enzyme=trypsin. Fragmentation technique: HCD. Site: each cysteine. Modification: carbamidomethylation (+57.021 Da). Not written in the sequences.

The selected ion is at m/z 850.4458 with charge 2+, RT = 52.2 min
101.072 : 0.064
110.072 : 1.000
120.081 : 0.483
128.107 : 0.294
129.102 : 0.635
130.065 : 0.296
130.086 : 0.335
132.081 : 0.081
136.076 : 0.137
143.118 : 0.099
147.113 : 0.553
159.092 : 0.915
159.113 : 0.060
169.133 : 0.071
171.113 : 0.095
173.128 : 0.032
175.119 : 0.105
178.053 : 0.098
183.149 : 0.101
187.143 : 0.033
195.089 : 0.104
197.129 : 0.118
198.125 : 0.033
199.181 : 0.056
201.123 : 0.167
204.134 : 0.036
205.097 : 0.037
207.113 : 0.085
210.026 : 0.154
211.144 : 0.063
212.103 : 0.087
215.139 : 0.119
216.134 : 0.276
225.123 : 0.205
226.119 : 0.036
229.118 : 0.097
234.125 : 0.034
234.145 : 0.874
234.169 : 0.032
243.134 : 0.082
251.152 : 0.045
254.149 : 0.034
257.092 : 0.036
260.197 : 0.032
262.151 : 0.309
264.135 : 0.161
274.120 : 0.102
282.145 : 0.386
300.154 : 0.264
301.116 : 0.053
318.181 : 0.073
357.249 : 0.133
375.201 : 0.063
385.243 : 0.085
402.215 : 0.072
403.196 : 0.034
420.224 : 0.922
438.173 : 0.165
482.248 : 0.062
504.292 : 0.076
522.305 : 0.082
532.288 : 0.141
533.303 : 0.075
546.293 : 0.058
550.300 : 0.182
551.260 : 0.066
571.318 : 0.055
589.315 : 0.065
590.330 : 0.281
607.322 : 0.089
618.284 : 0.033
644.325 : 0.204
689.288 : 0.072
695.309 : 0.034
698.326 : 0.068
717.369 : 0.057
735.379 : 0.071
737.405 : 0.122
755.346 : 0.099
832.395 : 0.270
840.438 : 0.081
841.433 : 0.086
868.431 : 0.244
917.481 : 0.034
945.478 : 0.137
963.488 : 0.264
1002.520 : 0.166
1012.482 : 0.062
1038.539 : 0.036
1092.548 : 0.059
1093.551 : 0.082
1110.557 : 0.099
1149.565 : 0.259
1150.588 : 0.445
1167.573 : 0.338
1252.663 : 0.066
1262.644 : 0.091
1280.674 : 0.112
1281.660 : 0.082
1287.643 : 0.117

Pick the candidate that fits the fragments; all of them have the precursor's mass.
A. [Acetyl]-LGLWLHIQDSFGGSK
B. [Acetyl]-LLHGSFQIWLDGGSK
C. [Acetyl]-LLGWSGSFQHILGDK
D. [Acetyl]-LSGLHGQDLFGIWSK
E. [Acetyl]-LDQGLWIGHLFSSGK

Answer D: [Acetyl]-LSGLHGQDLFGIWSK. The matched b and y ions number 2 for A, 4 for B, 1 for C, 20 for D and 2 for E.

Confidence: 0.99
Identified fragments:
147.113: y1
234.145: y2
420.224: y3
533.303: y4
590.330: y5
737.405: y6
1093.551: y9
1150.588: y10
1287.643: y11
644.325: y11^2+
243.134: b2
300.154: b3
550.300: b5
607.322: b6
735.379: b7
963.488: b9
482.248: b9^2+
1110.557: b10
1167.573: b11
1280.674: b12
129.102: y1-H2O
130.086: y1-NH3
216.134: y2-H2O
402.215: y3-H2O
403.196: y3-NH3
225.123: b2-H2O
282.145: b3-H2O
532.288: b5-H2O
589.315: b6-H2O
717.369: b7-H2O
832.395: b8-H2O
945.478: b9-H2O
1092.548: b10-H2O
1149.565: b11-H2O
1262.644: b12-H2O
128.107: a1
215.139: a2
522.305: a5
1252.663: a12
841.433: prec-H2O^2+
143.118: internal GL-CO
171.113: internal GL
195.089: internal HG
201.123: internal DL-CO
205.097: internal FG
229.118: internal DL
251.152: internal LH
274.120: internal WS
301.116: internal GQD
318.181: internal LFG
438.173: internal HGQD
101.072: Imm-Q
110.072: Imm-H
120.081: Imm-F
159.092: Imm-W